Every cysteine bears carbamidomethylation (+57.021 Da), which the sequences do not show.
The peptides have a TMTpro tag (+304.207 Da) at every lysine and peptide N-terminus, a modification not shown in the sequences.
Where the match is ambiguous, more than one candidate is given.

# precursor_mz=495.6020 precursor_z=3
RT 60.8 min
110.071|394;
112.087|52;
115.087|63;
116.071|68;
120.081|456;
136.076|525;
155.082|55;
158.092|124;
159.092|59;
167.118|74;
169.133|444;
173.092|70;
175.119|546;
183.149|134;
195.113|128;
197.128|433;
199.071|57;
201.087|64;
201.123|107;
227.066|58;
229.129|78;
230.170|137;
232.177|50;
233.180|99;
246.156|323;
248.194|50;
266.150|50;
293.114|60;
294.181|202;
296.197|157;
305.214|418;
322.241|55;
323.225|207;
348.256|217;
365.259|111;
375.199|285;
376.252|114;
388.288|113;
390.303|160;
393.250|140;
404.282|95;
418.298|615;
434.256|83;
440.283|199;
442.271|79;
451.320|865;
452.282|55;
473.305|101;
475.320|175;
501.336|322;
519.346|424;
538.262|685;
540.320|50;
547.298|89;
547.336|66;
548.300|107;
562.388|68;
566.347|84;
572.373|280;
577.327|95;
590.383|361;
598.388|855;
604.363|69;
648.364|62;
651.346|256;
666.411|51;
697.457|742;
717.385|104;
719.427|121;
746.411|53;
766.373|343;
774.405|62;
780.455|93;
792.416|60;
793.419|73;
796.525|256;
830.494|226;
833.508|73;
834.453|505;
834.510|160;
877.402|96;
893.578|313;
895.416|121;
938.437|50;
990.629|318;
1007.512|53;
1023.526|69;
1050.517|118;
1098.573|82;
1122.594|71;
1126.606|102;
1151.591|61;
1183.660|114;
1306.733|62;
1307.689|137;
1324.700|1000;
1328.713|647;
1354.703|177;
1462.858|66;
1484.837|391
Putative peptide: LTAEDLYEAR 0.99
Mods: only the fixed ones
Formula: C59[13C]7H106N14[15N]2O22
Theoretical neutral mass: 1483.7843 Da
Share of listed intensity explained: 33%
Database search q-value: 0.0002
Protein: Plectin (Plec, P30427)
Taxon: Rattus norvegicus
Neutral mass: 1483.784 Da
Order taken from the database: none
Ions assigned: 538.262 y4+ | 418.298 b1+ | 175.119 y1+ | 136.076 imm(Y) | 834.453 b5+ | 519.346 b2+ | 305.214 cleaved tag | 590.383 b3+ | 766.373 y6+ | 246.156 y2+ | 501.336 b2-H2O+ | 375.199 y3+ | 572.373 b3-H2O+ | 651.346 y5+ | 390.303 a1+ | 158.092 y1-NH3+ | 719.427 b4+ | 895.416 y7+ | 877.402 y7-H2O+ | 229.129 y2-NH3+ | 562.388 a3+ | 112.087 imm(R-NH3)

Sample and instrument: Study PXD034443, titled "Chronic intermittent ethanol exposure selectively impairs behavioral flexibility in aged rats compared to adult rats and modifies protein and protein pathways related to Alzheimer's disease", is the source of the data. The sample was sourced from Rattus norvegicus. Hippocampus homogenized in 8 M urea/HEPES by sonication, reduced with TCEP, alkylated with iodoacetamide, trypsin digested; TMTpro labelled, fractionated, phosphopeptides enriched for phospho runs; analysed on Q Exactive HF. Sample details: material: hippocampus; time: aged (70 weeks old at start); tmt mix: ethanol gavage and water gavage rats; fraction: 17. The peptides come from proteins digested with trypsin. The experiment used Q Exactive HF as its mass spectrometer.